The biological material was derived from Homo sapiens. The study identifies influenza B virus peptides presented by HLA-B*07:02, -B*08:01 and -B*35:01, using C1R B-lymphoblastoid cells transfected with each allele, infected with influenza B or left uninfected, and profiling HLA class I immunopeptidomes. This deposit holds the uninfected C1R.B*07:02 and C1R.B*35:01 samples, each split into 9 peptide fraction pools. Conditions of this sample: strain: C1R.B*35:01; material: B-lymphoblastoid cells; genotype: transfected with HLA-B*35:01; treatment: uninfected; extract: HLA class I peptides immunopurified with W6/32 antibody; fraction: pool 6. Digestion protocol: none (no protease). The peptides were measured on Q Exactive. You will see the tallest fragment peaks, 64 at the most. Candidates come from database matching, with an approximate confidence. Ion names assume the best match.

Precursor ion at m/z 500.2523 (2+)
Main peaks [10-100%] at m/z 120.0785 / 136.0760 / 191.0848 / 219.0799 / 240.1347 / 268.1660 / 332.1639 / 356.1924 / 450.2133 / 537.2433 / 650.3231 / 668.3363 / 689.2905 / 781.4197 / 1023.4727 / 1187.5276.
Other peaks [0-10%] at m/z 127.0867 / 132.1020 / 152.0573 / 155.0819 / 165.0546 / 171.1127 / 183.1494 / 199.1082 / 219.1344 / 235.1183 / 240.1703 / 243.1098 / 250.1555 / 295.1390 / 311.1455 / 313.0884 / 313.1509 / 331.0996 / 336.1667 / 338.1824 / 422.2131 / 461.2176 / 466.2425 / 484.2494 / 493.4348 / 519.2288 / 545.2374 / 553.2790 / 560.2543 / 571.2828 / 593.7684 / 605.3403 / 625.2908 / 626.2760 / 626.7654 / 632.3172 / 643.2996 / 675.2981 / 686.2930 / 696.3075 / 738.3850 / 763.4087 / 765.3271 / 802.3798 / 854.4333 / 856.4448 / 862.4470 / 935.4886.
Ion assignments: 132.1020 y1 +L; 219.1344 y2 +S; 356.1924 y3 +H; 484.2494 y4 +Q; 571.2828 y5 +S; 668.3363 y6 +P; 781.4197 y7 +L; 219.0799 b2 +M[Oxidation]A; 332.1639 b3 +L; 338.1824 y3-18; 466.2425 y4-18; 650.3231 y6-18; 763.4087 y7-18; 155.0819 b2-64; 268.1660 b3-64; 191.0848 a2; 295.1390 int(PSQ-18); 313.1509 int(PSQ); 450.2133 int(PSQH); 537.2433 int(PSQHS)
ID: M[Oxidation]ALPSQHSL - high
Error: +4.5 ppm | Matched intensity: 56% | Bond coverage: 7 of 8 | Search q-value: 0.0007 | From protein: Cyclic AMP-responsive element-binding protein 3-like protein 2 (CREB3L2, Q70SY1) | Position in protein: 407-415 | Taxon: Homo sapiens | Order taken from the database: M1-A2